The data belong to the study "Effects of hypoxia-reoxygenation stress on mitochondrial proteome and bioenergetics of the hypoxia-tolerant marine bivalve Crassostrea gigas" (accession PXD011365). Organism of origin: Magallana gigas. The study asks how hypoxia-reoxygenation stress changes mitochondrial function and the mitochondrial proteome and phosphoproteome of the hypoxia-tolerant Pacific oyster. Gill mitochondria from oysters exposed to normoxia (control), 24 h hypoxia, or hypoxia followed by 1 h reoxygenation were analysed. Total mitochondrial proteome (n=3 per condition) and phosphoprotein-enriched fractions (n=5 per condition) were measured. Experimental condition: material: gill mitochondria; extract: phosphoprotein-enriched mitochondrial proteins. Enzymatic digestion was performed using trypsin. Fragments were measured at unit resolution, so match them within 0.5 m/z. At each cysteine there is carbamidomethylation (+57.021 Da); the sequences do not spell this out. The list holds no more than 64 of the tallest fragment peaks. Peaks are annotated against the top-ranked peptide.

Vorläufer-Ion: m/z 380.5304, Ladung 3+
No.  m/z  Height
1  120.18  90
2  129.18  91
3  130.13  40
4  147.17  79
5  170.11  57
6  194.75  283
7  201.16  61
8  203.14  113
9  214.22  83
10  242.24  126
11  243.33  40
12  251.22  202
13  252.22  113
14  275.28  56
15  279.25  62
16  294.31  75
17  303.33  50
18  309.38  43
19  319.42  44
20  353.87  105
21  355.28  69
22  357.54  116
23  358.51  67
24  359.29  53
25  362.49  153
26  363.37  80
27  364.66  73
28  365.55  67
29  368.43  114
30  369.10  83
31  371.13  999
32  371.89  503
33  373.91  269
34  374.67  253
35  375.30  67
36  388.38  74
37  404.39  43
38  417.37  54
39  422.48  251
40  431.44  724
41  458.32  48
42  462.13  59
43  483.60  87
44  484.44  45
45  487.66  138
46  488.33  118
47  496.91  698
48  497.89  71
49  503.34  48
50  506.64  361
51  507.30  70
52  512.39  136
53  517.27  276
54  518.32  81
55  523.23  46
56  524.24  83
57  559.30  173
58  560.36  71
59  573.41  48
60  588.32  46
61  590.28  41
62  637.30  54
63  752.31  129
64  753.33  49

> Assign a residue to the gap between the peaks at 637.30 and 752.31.
Subtraction gives 115.01, which matches the residue mass of aspartate (D) (115.03).

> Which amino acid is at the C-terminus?
Lysine (K)

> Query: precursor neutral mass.
Taking the proton mass 1.00728 off the m/z and then multiplying by 3 gives 1138.569 Da.

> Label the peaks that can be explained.
147.17: y1 +K, 275.28: y2 +K, 388.38: y3 +L, 194.75: y3^2, 503.34: y4 +D, 373.91: y6^2 +KD, 431.44: y7^2 +D, 496.91: y8^2 +M, 279.25: b2 +FM, 637.30: b5 +DKD, 752.31: b6 +D, 251.22: a2, 120.18: immonium F, 753.33: b6 13C

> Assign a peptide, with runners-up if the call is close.
FMDKDDLKK
Confidence: secure, 99%